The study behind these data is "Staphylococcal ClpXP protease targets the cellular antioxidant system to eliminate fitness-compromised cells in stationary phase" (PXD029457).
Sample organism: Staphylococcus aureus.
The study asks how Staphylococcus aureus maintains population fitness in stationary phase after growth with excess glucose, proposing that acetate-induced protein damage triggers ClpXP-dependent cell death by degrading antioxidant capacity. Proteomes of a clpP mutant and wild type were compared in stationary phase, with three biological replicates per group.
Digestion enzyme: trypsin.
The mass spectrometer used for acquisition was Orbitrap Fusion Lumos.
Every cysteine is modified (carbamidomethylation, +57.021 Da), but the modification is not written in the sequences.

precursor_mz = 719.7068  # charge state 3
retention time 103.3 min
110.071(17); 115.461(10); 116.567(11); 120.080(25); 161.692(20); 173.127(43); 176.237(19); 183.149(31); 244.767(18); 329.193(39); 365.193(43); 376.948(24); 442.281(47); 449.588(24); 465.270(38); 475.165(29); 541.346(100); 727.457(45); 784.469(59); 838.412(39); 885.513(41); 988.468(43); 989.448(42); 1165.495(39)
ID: TVDGEDIVNISETGSVVLPGR
Estimated probability: 90%
Elemental formula: C91H153N25O35; Share of listed intensity explained: 44%; Bond coverage: 6 of 20; Observed mass: 2156.099 Da
Assignments:
110.071(17) "?"; 115.461(10) "?"; 116.567(11) "?"; 120.080(25) "?"; 161.692(20) "?"; 173.127(43) "a2"; 176.237(19) "?"; 183.149(31) "?"; 244.767(18) "?"; 329.193(39) "y3"; 365.193(43) "?"; 376.948(24) "?"; 442.281(47) "y4"; 449.588(24) "?"; 465.270(38) "?"; 475.165(29) "?"; 541.346(100) "y5"; 727.457(45) "y7"; 784.469(59) "y8"; 838.412(39) "?"; 885.513(41) "y9"; 988.468(43) "?"; 989.448(42) "?"; 1165.495(39) "?"